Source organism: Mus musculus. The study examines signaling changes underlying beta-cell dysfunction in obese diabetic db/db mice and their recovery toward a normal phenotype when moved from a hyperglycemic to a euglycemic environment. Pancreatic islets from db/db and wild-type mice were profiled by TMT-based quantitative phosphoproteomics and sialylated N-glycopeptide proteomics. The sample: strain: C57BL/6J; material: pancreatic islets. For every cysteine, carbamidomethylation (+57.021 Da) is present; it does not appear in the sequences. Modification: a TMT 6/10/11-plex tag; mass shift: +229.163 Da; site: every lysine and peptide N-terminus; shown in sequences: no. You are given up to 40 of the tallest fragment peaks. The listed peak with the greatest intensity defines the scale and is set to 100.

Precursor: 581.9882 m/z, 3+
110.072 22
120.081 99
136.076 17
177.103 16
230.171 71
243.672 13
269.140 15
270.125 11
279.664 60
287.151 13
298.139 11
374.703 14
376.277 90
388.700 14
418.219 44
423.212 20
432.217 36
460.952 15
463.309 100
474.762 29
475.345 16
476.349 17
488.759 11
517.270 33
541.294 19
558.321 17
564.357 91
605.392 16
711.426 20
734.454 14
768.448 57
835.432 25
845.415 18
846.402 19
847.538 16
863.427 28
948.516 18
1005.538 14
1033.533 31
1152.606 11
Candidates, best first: {"RGN[Deamidated]MSSLGFTSK": "99%"}
Modifications: deamidation on N3
Calculated monoisotopic mass: 1742.9391 Da
Explained intensity: 73%
Protein match: ATP-binding cassette sub-family A member 2 (Abca2, P41234)
Protein's organism: Mus musculus
Precursor neutral mass: 1742.943 Da
Ion assignments:
120.081,imm. F
230.171,whole tag
279.664,b_3(2+)
376.277,y_1
388.700,b_5(2+)
423.212,b_6-H2O(2+)
432.217,b_6(2+)
463.309,y_2
488.759,b_7(2+)
517.270,b_8(2+)
541.294,b_3-NH3
558.321,b_3
564.357,y_3
711.426,y_4
768.448,y_5
835.432,a_6
845.415,b_6-H2O
846.402,b_6-NH3
863.427,b_6
1005.538,a_8
1033.533,b_8